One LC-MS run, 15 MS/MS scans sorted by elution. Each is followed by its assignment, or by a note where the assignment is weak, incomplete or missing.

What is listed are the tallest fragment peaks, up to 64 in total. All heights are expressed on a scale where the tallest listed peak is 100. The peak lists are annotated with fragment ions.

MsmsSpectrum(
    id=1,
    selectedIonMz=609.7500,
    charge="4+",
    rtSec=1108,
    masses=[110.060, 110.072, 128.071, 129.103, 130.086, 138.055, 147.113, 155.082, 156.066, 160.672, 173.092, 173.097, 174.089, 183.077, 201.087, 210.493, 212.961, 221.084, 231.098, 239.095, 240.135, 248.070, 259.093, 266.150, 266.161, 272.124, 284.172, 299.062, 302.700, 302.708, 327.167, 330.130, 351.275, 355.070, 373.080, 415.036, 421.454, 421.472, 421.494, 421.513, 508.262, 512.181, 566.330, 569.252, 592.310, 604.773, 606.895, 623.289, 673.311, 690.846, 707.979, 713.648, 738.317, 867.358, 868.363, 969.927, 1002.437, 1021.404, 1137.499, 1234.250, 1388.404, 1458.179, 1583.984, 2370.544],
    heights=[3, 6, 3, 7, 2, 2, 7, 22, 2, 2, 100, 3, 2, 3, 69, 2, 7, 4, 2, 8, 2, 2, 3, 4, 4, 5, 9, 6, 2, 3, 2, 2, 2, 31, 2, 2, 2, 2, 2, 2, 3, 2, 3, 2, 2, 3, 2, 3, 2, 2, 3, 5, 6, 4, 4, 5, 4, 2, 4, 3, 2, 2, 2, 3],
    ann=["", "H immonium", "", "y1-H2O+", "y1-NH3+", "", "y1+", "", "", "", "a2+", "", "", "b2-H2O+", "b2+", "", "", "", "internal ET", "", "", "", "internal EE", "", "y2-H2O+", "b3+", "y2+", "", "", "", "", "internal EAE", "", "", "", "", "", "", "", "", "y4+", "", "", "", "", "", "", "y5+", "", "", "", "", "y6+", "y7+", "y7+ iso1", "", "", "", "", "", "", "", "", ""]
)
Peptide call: AEAEENEKETAVS[+79.9663]TEDDSHHK (0.60) or AEAEENEKET[+79.9663]AVSTEDDSHHK (0.15) or AEAEENEKETAVST[+79.9663]EDDSHHK (0.15)

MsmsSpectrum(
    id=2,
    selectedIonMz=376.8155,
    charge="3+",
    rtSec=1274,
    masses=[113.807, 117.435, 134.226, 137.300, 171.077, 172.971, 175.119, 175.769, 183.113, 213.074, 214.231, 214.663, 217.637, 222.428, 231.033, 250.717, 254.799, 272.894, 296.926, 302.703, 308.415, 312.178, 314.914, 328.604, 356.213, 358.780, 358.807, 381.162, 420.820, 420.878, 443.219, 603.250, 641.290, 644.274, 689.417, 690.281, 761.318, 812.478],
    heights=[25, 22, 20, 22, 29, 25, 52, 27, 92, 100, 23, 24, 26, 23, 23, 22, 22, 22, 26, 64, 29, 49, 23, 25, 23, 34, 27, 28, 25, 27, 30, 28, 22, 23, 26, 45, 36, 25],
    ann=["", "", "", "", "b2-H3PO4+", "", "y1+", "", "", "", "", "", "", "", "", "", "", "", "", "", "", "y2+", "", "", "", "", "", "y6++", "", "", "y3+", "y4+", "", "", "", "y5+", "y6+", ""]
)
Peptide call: S[+79.9663]TVASC[+57.0215]MHR (0.70) or ST[+79.9663]VASC[+57.0215]MHR (0.30)

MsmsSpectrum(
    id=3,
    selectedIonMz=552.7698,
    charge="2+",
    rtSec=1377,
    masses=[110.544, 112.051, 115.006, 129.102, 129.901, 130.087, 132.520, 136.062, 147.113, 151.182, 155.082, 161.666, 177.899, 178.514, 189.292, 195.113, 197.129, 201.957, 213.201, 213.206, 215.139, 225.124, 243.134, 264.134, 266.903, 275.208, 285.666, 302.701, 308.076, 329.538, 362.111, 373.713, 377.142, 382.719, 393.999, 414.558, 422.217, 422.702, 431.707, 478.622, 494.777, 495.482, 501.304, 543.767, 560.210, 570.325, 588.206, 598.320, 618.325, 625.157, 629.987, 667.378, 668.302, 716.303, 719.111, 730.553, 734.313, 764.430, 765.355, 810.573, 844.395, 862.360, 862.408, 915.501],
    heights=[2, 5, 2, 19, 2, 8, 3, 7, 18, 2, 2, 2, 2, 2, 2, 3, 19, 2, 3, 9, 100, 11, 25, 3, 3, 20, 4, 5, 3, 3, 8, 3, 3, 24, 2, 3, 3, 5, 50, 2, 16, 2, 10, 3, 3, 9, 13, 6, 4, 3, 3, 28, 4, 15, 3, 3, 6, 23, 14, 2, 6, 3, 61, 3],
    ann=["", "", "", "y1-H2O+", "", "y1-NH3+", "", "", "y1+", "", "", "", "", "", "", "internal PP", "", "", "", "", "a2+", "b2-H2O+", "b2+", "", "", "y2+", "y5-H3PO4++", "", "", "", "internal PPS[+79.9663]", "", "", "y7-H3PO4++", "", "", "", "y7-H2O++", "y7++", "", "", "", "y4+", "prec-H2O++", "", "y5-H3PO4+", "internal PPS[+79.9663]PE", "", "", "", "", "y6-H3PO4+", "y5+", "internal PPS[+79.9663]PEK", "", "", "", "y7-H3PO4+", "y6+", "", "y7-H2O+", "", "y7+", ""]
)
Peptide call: ELPPS[+79.9663]PEKK (0.99)

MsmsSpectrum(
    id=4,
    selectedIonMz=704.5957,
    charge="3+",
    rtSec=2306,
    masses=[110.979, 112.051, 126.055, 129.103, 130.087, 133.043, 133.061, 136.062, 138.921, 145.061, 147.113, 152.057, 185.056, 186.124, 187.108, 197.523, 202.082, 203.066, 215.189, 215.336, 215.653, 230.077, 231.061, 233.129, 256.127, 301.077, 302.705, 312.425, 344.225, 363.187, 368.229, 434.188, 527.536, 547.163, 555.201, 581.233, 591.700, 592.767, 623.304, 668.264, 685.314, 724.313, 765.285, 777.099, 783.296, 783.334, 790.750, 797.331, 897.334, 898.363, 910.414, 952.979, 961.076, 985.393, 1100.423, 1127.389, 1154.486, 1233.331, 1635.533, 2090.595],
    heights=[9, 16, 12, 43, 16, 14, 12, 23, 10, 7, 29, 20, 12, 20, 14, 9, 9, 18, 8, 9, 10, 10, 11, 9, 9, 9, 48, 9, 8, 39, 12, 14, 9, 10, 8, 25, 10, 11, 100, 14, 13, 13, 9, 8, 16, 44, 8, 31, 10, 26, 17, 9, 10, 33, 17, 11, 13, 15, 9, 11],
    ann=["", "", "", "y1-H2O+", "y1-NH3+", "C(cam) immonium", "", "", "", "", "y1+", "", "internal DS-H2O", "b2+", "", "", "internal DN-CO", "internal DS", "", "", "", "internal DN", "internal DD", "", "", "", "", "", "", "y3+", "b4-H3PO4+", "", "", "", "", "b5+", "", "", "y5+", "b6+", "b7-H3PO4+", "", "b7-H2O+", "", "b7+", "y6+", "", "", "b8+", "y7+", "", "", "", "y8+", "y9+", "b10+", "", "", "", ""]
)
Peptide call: KGS[+79.9663]LDSDNDDSDC[+57.0215]PYSEK (0.98)

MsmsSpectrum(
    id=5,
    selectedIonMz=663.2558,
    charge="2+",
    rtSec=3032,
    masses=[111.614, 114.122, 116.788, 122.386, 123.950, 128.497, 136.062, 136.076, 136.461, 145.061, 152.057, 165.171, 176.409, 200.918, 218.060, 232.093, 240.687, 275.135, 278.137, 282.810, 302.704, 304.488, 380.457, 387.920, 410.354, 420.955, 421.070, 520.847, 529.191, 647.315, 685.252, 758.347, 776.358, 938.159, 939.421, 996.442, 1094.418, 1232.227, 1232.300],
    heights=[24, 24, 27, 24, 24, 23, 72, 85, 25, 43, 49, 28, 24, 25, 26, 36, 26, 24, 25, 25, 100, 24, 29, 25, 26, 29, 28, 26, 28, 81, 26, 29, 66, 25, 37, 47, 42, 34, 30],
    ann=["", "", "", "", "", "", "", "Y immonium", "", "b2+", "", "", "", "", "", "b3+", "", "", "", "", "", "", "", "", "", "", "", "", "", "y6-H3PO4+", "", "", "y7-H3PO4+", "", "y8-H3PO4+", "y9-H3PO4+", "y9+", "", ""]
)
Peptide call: SGSGYEGSTS[+79.9663]WK (0.45) or SGSGYEGS[+79.9663]TSWK (0.35) or SGSGYEGST[+79.9663]SWK (0.10)

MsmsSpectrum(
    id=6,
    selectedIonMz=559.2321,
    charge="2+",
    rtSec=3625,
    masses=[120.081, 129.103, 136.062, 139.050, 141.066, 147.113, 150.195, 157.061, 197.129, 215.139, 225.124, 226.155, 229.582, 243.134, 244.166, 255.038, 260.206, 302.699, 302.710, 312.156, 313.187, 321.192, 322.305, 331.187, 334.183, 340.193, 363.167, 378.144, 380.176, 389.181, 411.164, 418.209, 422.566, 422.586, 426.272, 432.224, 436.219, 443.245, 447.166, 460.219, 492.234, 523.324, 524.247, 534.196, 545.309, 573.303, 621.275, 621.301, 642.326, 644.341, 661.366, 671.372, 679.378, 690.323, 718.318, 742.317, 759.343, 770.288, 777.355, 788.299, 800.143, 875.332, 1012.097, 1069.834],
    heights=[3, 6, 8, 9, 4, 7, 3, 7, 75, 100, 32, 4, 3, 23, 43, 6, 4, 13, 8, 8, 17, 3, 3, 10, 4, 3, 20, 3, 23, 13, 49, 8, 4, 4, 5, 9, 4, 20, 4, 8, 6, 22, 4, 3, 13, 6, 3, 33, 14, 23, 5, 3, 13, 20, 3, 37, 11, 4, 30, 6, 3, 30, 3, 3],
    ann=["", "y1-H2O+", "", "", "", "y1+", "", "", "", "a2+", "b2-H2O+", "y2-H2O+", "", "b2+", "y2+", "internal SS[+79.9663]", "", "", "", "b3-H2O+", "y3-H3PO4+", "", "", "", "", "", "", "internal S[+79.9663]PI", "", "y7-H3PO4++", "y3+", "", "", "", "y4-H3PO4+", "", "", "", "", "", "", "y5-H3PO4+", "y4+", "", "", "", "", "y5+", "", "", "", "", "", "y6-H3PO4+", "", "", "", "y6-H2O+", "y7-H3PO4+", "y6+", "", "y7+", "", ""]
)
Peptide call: ELSS[+79.9663]PIS[+79.9663]PK (0.99)

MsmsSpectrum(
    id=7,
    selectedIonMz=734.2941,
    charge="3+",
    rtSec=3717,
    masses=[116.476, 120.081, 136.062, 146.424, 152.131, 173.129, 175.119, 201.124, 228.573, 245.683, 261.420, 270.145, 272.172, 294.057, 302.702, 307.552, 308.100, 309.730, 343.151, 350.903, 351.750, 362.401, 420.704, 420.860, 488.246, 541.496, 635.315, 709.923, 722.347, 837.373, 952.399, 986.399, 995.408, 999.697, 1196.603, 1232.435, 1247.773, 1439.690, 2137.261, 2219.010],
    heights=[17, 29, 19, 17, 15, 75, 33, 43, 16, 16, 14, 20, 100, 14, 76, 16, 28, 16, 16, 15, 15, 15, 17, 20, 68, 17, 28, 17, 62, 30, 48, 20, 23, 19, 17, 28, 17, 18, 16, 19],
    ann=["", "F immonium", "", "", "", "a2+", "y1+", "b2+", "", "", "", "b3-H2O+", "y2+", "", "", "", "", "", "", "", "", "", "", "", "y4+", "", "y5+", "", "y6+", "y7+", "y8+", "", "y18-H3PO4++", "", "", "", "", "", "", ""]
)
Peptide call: LSSSDRYS[+79.9663]DASDDSFSEPR (0.45) or LSSS[+79.9663]DRYSDASDDSFSEPR (0.20) or LSS[+79.9663]SDRYSDASDDSFSEPR (0.20) or LSSSDRYSDAS[+79.9663]DDSFSEPR (0.10)

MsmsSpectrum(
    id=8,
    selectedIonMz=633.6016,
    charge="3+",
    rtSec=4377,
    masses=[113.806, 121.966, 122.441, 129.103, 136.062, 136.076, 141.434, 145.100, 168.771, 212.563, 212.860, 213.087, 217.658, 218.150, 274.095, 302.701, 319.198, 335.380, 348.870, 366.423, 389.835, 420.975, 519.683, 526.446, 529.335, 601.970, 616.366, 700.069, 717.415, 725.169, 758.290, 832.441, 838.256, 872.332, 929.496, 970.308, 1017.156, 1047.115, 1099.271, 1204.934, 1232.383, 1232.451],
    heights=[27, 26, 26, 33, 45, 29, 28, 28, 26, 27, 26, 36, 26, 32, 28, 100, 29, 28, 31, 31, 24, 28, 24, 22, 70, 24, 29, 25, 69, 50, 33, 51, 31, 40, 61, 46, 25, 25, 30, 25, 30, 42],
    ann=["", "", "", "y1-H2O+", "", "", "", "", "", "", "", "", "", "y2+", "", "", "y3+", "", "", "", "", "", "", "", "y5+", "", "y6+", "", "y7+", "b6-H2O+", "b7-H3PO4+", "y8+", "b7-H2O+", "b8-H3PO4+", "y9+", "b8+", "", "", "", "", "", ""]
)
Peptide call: S[+79.9663]HSS[+79.9663]PSLNPDTSPITAK (0.65) or SHS[+79.9663]S[+79.9663]PSLNPDTSPITAK (0.15) or S[+79.9663]HS[+79.9663]SPSLNPDTSPITAK (0.15)

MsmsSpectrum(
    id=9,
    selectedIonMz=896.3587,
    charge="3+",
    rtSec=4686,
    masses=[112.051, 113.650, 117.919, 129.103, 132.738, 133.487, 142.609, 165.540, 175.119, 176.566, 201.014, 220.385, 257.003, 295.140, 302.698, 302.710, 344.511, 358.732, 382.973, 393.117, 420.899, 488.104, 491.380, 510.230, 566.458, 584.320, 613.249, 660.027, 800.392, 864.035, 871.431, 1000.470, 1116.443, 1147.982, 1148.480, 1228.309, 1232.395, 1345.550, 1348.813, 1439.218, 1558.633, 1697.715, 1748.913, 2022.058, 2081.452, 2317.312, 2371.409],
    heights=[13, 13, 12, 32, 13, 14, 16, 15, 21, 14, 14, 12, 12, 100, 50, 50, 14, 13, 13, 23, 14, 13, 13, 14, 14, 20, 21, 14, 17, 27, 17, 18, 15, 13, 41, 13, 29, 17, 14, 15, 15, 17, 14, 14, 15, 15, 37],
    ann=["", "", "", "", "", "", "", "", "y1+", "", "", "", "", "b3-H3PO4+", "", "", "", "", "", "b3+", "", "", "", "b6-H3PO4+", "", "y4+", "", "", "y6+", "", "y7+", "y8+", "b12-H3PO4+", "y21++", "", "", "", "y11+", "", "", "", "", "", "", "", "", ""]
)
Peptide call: S[+79.9663]PQGSAESTSSDKDDDEATDYVFR (0.90)

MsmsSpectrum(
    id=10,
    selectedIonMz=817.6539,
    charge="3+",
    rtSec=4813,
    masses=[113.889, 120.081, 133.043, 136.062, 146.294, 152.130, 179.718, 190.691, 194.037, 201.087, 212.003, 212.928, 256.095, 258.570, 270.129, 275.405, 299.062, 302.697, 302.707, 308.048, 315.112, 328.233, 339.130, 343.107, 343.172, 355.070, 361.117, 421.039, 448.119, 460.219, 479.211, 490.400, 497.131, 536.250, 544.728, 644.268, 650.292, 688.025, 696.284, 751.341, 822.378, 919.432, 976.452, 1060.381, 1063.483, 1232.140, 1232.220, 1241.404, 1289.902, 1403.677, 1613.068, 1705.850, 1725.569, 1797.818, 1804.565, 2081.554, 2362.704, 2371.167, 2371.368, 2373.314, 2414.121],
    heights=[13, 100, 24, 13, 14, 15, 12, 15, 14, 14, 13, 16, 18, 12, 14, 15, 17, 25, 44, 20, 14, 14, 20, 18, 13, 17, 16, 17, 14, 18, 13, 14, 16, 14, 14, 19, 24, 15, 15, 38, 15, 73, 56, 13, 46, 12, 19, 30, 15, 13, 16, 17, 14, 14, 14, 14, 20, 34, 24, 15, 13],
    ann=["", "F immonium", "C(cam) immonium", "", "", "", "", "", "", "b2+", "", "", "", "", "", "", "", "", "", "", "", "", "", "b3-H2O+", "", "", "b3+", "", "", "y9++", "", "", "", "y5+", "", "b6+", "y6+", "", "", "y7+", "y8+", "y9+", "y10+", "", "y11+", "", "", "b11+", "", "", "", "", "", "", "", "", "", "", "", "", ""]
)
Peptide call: EAC[+57.0215]SPVS[+79.9663]EGDEFSGPATNTC[+57.0215]GAK (0.65) or EAC[+57.0215]S[+79.9663]PVSEGDEFSGPATNTC[+57.0215]GAK (0.35)

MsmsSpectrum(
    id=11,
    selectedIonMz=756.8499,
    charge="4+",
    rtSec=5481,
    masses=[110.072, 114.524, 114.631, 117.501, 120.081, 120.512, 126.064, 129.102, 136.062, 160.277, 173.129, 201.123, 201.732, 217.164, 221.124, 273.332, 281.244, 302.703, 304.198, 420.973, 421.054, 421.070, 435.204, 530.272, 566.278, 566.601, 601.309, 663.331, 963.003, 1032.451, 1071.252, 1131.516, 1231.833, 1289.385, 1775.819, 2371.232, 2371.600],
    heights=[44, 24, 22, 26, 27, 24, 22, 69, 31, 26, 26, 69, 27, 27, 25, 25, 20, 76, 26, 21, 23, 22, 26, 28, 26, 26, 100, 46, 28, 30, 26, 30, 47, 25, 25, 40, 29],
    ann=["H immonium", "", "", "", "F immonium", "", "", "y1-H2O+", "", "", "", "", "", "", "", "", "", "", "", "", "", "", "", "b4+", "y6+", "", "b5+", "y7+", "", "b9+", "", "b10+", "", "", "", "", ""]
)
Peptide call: RFPEAPSC[+57.0215]SVSISHVGPIADSS[+79.9663]PASSSSK (0.25) or RFPEAPSC[+57.0215]SVSISHVGPIADS[+79.9663]SPASSSSK (0.15) or RFPEAPSC[+57.0215]SVSIS[+79.9663]HVGPIADSSPASSSSK (0.10) or RFPEAPSC[+57.0215]SVS[+79.9663]ISHVGPIADSSPASSSSK (0.05) or another sequence or form (0.45)

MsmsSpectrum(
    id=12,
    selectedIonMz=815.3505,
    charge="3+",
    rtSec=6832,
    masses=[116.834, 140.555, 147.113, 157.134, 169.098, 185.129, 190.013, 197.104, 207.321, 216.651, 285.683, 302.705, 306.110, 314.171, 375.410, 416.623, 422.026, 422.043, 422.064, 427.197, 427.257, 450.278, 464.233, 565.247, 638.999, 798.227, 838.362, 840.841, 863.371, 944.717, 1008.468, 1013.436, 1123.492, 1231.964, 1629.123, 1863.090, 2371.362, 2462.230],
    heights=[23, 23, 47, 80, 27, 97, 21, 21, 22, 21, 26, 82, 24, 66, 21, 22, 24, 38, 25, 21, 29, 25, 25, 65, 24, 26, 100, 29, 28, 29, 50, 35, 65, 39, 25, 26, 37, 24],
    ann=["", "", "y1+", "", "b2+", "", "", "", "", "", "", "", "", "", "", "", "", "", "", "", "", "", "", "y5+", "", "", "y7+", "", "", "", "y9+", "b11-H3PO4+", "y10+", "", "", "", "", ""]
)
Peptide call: APVSVSC[+57.0215]GGES[+79.9663]PLDGIC[+57.0215]LSESDK (0.40) or APVS[+79.9663]VSC[+57.0215]GGESPLDGIC[+57.0215]LSESDK (0.25) or APVSVS[+79.9663]C[+57.0215]GGESPLDGIC[+57.0215]LSESDK (0.20)

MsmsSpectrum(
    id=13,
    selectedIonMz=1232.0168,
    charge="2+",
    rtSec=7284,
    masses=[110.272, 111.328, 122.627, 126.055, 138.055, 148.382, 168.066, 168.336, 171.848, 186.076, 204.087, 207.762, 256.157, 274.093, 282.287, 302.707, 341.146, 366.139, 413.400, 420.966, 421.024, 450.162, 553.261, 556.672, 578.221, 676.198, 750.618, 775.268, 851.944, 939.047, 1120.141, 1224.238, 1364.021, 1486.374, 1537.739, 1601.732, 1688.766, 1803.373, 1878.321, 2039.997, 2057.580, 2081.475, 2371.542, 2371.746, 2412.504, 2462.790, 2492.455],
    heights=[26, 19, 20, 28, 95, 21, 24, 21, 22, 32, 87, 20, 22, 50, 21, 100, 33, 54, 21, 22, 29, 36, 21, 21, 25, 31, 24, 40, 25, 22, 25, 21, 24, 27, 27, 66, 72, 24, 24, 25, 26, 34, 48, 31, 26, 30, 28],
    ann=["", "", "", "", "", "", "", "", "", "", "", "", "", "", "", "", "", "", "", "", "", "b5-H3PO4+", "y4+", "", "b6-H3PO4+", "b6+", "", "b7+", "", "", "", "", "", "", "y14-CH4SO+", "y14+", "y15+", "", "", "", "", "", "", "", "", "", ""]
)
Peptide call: [-17.0265]-QGS[+79.9663]PDQVSPVSEM[+15.9949]TSTSLYQDK (0.60) or another sequence or form (0.40)

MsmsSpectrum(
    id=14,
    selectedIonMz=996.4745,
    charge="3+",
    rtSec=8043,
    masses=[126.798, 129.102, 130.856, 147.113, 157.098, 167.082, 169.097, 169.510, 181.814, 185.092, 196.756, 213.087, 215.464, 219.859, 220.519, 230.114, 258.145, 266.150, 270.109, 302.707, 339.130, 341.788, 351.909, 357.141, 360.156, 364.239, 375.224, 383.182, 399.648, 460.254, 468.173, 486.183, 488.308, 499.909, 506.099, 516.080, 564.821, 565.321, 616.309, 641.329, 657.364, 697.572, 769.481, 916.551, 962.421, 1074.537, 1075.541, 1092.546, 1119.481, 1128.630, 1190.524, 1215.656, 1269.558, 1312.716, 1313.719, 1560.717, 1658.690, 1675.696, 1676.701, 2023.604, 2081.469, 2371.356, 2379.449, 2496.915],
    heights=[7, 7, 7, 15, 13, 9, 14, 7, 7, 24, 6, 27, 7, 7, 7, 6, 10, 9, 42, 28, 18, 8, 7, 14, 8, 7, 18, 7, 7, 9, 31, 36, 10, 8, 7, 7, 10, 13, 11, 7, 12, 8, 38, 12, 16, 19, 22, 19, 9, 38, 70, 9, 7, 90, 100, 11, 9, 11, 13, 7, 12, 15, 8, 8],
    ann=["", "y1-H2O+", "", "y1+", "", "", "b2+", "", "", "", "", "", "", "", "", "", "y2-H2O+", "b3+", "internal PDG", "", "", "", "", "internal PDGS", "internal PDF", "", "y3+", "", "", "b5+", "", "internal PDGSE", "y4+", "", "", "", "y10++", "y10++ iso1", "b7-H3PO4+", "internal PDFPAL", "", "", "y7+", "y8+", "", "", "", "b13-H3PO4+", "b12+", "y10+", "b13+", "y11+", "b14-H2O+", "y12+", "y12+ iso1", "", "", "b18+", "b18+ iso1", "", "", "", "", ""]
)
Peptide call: APPPPSS[+79.9663]PPPGGAPDGSEPSPDFPALLVEK (0.70) or APPPPS[+79.9663]SPPPGGAPDGSEPSPDFPALLVEK (0.15)

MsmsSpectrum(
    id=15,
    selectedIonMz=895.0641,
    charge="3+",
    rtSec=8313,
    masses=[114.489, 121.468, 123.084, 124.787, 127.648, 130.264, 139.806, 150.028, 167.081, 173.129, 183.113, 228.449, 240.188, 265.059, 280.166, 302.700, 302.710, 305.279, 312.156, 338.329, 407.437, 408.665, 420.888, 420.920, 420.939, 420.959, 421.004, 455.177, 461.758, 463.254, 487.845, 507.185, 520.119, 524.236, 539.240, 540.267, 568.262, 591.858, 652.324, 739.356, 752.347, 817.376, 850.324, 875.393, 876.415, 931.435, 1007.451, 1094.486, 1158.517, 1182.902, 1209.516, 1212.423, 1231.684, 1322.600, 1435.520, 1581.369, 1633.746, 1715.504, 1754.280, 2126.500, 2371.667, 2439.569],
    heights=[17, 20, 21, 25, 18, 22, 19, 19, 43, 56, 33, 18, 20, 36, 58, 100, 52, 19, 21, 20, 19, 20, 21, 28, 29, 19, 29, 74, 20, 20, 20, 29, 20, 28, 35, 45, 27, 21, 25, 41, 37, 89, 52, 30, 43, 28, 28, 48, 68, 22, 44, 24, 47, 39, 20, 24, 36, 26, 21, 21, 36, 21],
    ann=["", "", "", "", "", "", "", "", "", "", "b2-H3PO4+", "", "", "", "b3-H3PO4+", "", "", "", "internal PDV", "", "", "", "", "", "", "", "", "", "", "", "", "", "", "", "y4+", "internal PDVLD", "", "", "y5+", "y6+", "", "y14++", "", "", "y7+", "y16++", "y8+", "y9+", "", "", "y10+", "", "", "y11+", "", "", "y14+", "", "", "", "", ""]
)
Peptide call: S[+79.9663]LPSLEDIDPDVLDSMHSLGC[+57.0215]FR (0.75) or SLPS[+79.9663]LEDIDPDVLDSMHSLGC[+57.0215]FR (0.25)

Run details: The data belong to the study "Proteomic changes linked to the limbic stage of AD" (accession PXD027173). Derived from Homo sapiens. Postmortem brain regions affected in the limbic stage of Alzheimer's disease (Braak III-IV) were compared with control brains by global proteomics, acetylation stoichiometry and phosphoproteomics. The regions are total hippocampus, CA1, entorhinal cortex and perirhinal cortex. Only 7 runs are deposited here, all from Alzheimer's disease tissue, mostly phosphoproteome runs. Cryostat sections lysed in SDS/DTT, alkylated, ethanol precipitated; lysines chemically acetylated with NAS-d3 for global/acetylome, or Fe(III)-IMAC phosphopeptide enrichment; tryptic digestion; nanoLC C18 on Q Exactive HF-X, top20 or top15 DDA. Conditions of this sample: material: brain tissue, CA1 field of hippocampus; clinical group: Alzheimer's disease (Braak stage III-IV); extract: Fe(III)-IMAC phosphopeptide enrichment. Enzyme: trypsin. Fragmented using HCD.